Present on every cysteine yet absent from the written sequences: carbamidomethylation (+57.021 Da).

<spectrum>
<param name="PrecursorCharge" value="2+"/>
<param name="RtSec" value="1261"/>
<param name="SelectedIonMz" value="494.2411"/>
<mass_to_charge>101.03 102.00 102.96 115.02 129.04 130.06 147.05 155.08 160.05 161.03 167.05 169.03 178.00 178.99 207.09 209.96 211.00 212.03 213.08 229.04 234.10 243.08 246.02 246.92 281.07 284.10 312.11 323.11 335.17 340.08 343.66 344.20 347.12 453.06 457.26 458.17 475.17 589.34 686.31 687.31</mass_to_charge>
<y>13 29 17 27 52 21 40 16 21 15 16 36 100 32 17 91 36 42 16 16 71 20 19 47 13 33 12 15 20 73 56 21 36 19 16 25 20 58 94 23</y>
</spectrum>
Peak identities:
147.05 → y1 +K
234.10 → y2 +S
347.12 → y3 +L
475.17 → y4 +Q
589.34 → y5 +N
686.31 → y6 +P
343.66 → y6++
129.04 → y1-H2O
457.26 → y4-H2O
458.17 → y4-NH3
169.03 → b2-H2O
284.10 → b3-H2O
102.00 → a1
687.31 → y6 13C
Candidate: EGDPNQLSK
Match confidence: 99%
Chemical formula: C40H66N12O17 | Calculated monoisotopic mass: 986.4669 Da | Explained intensity: 44% | Cleavages seen: 6 of 8 | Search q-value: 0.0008 | Precursor neutral mass: 986.468 Da | Residues whose order the peaks leave open: E1-D3

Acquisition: Digestion of the proteins employed trypsin. Peptide fragmentation: HCD. Fragment m/z values are accurate only to about 0.5.